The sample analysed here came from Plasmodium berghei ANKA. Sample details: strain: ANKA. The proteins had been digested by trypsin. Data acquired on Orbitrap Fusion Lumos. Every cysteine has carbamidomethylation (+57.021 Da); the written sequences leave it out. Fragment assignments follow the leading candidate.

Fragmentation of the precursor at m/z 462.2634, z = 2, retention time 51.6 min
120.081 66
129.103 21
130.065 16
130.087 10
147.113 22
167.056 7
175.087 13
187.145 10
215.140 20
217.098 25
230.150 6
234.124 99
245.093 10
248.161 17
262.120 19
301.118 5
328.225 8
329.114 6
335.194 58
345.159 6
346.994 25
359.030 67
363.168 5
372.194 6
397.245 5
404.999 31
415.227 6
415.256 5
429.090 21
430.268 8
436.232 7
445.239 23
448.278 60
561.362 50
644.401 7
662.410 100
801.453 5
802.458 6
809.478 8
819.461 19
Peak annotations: imm(F) = 120.08; y1-18 = 129.10; y1-17 = 130.09; y1 = 147.11; int. TI-28 = 187.15; int. TI = 215.14; y2-18 = 230.15; a2 = 234.12; b2-17 = 245.09; y2 = 248.16; b2 = 262.12; int. TIL = 328.23; y3 = 335.19; b3-18 = 345.16; b3 = 363.17; int. TILS = 415.26; y4-18 = 430.27; y4 = 448.28; y5 = 561.36; y6-18 = 644.40; y6 = 662.41; y7 = 809.48
Suggested sequence: NFTILSTK
Posterior probability: 99%
Runners-up: nothing close
Modifications: none | Formula: C42H70N10O13 | Monoisotopic mass: 922.5124 Da | Bond coverage: 7 of 7 | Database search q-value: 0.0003 | Protein: 26S proteasome regulatory subunit RPN2, putative (PBANKA_1329700, A0A509ANM5) | Location: 1005-1012 | Protein's organism: Plasmodium berghei | Precursor neutral mass: 922.512 Da | Order taken from the database: none